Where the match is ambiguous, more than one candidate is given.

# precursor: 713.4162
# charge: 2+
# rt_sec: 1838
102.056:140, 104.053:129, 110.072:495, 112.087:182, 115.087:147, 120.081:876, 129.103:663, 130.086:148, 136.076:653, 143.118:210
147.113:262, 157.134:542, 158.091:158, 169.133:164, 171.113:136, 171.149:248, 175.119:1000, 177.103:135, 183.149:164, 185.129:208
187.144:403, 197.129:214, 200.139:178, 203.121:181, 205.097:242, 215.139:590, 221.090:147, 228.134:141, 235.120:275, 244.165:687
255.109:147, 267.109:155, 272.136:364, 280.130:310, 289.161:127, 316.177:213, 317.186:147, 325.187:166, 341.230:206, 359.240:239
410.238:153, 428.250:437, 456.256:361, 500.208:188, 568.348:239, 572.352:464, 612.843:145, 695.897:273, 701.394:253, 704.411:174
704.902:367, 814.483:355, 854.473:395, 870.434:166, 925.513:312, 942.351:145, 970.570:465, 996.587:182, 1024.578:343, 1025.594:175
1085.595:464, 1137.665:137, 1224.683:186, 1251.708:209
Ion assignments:
y1 +R	175.12
y2 +N	289.16
y5 +AVI	572.35
y6 +E	701.39
y7 +I	814.48
y9 +GV	970.57
y10 +D	1085.60
b2 +AI	185.13
b3 +R	341.23
b4 +D	456.26
b8	854.47
b9 +A	925.51
b10 +V	1024.58
b11 +I	1137.67
b12 +N	1251.71
y1-NH3	158.09
y2-NH3	272.14
y11-NH3	1224.68
y11-NH3++	612.84
a2	157.13
a10	996.59
parent-H2O++	704.41
parent-NH3++	704.90
imm. E	102.06
imm. R-NH3	112.09
Possible sequences:
* AIRDGVIEAVINR [0.99]
Modifications: none; Formula: C61H108N20O19; Monoisotopic mass: 1424.8100 Da; Precursor error: +5.5 ppm; Explained intensity: 42%; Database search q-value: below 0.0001; Protein's organism: Echinococcus multilocularis; Precursor neutral mass: 1424.818 Da; Stretches of unproven order: A1-I2, G5-V6

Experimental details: Source species: Echinococcus multilocularis. Conditions of this sample: material: metacestode vesicle tissue; method: nanoLC C18, Q Exactive, data-dependent label-free. Digestion protease: trypsin. The spectra were recorded with HCD fragmentation.